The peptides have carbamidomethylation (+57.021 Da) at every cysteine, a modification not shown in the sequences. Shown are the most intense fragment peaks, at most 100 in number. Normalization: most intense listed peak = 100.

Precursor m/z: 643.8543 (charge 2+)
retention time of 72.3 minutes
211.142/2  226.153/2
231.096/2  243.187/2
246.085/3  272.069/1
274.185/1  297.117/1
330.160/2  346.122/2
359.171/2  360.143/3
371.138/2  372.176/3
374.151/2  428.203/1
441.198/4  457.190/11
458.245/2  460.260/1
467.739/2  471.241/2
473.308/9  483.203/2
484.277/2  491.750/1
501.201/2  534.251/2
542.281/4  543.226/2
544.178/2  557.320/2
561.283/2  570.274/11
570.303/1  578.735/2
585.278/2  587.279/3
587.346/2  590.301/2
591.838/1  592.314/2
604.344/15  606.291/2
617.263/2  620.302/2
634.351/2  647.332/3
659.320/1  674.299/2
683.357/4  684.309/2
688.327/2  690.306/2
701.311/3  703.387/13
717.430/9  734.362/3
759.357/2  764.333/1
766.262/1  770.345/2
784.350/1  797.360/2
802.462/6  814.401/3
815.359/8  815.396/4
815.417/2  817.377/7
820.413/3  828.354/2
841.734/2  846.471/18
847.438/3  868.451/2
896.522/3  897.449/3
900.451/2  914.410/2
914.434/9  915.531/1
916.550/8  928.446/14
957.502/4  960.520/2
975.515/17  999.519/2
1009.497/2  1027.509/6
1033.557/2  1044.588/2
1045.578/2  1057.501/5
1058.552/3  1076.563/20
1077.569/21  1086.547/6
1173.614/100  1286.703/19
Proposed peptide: IPTEEIMNVLK - 0.99
Mass error: -0.9 ppm
Explained intensity: 62%
Backbone bonds with an ion: 9 of 10
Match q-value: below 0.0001
Observed mass: 1285.694 Da
Ion assignments:
* 211.142 = b2
* 231.096 = int. TE
* 359.171 = int. IMN
* 372.176 = int. EEI
* 457.190 = int. PTEE
* 473.308 = y4
* 542.281 = a5
* 570.274 = b5
* 604.344 = y5
* 683.357 = b6
* 701.311 = int. PTEEIM
* 717.430 = y6
* 814.401 = b7
* 846.471 = y7
* 900.451 = a8
* 928.446 = b8
* 957.502 = y8-H2O
* 975.515 = y8
* 999.519 = a9
* 1009.497 = b9-H2O
* 1027.509 = b9
* 1058.552 = y9-H2O
* 1076.563 = y9
* 1077.569 = y9 M+1
* 1173.614 = y10
* 1286.703 = precursor

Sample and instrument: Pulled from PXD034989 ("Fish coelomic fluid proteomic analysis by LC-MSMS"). For digestion, trypsin was used. Acquisition instrument: timsTOF Pro.